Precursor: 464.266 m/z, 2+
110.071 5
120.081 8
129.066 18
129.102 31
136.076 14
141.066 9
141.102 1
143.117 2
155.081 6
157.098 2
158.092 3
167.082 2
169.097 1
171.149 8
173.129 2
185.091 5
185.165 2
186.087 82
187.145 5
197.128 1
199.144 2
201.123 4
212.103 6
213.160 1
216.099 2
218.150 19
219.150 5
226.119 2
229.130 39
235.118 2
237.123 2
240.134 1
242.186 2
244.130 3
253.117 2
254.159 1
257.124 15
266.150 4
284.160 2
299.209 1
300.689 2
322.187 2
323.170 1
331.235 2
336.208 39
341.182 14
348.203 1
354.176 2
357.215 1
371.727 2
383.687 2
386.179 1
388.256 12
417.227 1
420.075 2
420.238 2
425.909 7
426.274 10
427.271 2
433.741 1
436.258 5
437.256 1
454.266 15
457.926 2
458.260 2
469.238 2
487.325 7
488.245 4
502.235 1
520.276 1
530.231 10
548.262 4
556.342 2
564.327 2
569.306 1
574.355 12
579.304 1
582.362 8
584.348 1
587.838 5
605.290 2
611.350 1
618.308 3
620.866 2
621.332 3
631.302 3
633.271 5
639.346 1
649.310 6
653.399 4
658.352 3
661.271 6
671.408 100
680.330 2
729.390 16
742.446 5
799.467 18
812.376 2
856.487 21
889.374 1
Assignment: AGGAPSVGIKA [99%]
PTMs: none
Elemental formula: C40H70N12O13
Cleavages seen: 9 of 10
Peak annotations:
129.066: b(2)
129.102: internal VG-CO
141.102: internal AP-CO
157.098: internal VG
158.092: a(3)
167.082: internal PS-H2O
169.097: internal AP
185.091: internal PS
186.087: b(3)
201.123: y(2)-NH3
218.150: y(2)
226.119: internal GAP
229.130: a(4)
242.186: internal IK
244.130: internal SVG
257.124: b(4)
266.150: internal PSV-H2O
284.160: internal PSV
299.209: internal GIK
331.235: y(3)
336.208: y(7)^2
341.182: internal PSVG
354.176: b(5)
357.215: internal SVGI
371.727: y(8)^2
388.256: y(4)
420.238: y(10)-NH3^2
454.266: internal PSVGI
487.325: y(5)
556.342: y(6)-H2O
574.355: y(6)
582.362: internal PSVGIK
653.399: y(7)-H2O
671.408: y(7)
742.446: y(8)
799.467: y(9)
856.487: y(10)

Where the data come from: The study covers Escherichia coli and Homo sapiens. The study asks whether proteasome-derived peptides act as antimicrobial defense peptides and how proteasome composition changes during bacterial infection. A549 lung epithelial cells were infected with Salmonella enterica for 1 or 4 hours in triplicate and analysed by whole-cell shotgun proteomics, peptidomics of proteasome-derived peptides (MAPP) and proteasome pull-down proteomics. The sample: strain: A549; material: cells. These are peptides measured without any protease digest. Precursors were fragmented using HCD; instrument: Orbitrap Exploris 480.